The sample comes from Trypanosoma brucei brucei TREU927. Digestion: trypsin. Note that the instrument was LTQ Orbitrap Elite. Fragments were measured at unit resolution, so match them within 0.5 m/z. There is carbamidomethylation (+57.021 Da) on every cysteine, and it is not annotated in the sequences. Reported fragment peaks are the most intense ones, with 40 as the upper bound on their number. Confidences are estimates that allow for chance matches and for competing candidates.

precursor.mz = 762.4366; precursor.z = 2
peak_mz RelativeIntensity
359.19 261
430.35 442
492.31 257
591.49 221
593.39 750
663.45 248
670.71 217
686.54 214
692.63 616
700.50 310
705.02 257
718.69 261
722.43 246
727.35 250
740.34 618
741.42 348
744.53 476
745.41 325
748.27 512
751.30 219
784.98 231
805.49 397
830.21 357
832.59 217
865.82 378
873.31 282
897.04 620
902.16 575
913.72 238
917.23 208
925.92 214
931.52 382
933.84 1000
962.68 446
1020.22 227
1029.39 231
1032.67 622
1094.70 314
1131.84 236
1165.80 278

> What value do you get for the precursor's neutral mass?
1522.859 Da, where the mass equals 2 times (m/z − 1.00728).

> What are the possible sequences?
1. ASYAVVQLVYAIAR [90%]

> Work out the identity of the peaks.
359.19  y3 +IAR
430.35  y4 +A
593.39  y5 +Y
692.63  y6 +V
805.49  y7 +L
933.84  y8 +Q
1032.67  y9 +V
1131.84  y10 +V
727.35  y13++ +SYA
492.31  b5
591.49  b6 +V
832.59  b8 +QL
931.52  b9 +V
1094.70  b10 +Y
1165.80  b11 +A
913.72  b9-H2O

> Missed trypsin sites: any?
There are none.

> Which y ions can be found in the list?
y3, y4, y5, y6, y7, y8, y9, y10 and y13.

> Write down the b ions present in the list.
b5, b6, b8, b9, b10 and b11.